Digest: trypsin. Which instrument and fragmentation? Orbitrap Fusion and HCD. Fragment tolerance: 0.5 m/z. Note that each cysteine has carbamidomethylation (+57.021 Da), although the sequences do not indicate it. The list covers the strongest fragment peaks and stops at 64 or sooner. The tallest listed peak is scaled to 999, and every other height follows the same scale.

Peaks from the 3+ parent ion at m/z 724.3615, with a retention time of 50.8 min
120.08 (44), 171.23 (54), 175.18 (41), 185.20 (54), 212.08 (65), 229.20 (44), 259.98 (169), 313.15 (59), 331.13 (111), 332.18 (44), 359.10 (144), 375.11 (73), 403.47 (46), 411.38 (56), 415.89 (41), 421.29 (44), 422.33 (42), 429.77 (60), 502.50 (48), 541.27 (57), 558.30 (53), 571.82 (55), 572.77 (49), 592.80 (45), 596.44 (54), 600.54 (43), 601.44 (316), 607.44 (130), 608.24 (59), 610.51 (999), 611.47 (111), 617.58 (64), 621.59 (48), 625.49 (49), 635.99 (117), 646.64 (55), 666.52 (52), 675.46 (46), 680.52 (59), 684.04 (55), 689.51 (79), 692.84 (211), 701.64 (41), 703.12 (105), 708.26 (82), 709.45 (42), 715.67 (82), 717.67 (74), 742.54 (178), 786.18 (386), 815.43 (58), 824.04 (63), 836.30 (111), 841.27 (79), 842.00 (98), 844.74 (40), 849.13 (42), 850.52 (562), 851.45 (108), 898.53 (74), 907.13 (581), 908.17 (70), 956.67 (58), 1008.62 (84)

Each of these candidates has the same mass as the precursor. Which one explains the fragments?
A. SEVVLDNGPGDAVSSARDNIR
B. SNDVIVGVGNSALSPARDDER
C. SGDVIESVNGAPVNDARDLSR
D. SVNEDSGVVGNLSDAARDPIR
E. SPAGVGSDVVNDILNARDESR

SGDVIESVNGAPVNDARDLSR, listed as C. The number of matched b and y ions is 3 for A, 4 for B, 18 for C, 5 for D and 5 for E.

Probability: 0.99
Fragment assignments: 175.18 y1, 259.98 b3, 331.13 a4, 359.10 b4, 375.11 y3, 571.82 y10++, 601.44 b6, 607.44 y11++, 635.99 y12++, 692.84 y13++, 742.54 y14++, 786.18 y15++, 850.52 y16++, 907.13 y17++, 956.67 y18++